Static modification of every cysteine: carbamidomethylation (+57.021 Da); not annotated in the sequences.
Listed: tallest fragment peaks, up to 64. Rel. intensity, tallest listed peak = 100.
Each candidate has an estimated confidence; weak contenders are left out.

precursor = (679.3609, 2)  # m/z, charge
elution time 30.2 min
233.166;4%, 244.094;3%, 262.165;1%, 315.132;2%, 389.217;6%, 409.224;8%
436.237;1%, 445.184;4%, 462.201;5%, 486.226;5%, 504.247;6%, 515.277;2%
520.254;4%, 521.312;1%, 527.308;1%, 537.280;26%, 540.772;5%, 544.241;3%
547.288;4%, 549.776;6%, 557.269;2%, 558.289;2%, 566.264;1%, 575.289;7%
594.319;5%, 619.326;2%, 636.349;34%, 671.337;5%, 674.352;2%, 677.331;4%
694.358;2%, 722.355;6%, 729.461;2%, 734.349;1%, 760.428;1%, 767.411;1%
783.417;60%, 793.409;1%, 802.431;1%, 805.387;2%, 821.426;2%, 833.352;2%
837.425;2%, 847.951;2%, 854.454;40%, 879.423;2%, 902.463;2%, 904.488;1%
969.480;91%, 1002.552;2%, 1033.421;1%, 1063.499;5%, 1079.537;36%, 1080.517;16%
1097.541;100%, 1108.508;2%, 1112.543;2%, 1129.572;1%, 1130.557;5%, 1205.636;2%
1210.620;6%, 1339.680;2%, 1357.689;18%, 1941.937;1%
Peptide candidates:
#1 FIQDAFVQYAR: 0.90
Modifications: none; Backbone bonds with an ion: 9 of 10; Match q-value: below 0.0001; Measured neutral mass: 1356.707 Da
Peak labels: a2+ = 233.166; int QD = 244.094; int QDA = 315.132; b3+ = 389.217; y3+ = 409.224; int QDAF = 462.201; b4+ = 504.247; y4-NH3+ = 520.254; y4+ = 537.280; a5+ = 547.288; b5-H2O+ = 557.269; b5+ = 575.289; y5-NH3+ = 619.326; y5+ = 636.349; a6+ = 694.358; b6+ = 722.355; y6+ = 783.417; b7+ = 821.426; y7-NH3+ = 837.425; y7+ = 854.454; y8+ = 969.480; y9-H2O+ = 1079.537; y9-NH3+ = 1080.517; y9+ = 1097.541; b9+ = 1112.543; y10+ = 1210.620; p+ = 1357.689

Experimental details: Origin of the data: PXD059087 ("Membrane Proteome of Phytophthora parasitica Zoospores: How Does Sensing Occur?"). Source organism: Phytophthora nicotianae. Experimental condition: material: zoospore flagella membrane fraction; time: zoospore stage; medium: V8 liquid medium, then 2% water agar for 7 days, zoospores released in water; extract: membrane-enriched (Mem-PER), SDS-PAGE gel band in-gel tryptic digest. Digest: trypsin. Acquisition instrument: timsTOF Pro.